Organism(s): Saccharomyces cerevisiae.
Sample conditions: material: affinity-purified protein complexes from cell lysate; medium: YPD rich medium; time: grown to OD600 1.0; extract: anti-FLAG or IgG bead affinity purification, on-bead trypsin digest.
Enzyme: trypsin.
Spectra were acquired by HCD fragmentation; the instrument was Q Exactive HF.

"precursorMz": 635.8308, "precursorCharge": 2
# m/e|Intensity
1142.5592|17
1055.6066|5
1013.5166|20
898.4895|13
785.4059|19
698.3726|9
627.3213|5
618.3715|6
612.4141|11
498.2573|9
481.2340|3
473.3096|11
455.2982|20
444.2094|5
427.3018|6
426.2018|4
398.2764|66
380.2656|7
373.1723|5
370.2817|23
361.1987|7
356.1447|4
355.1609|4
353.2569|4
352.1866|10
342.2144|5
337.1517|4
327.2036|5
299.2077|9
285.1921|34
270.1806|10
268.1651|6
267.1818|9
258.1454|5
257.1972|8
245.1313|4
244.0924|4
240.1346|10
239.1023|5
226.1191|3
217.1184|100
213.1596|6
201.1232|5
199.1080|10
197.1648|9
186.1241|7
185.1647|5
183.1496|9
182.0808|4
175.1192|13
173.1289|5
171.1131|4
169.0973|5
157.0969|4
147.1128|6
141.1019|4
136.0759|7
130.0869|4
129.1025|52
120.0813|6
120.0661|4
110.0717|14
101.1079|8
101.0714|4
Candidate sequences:
- KEDLSSIHWR 0.99
Chemical formula: C56H87N17O17
Mass error: +0.4 ppm
Share of listed intensity explained: 23%
Cleavages seen: 8 of 9
Protein match: Oxysterol-binding protein homolog 4 (KES1, P35844)
Location: 411-420
Observed mass: 1269.647 Da
Residues the ladder does not order: S6-I7
What each peak is:
mz,ion
1013.52,y8
785.41,y6
1142.56,y9
110.07,immonium H
175.12,y1
898.49,y7
240.13,b2-H2O
498.26,y3
698.37,y5
101.11,a1
361.20,y2
373.17,b3
258.15,b2
627.32,prec-NH3 2+
355.16,b3-H2O
356.14,b3-NH3
481.23,y3-NH3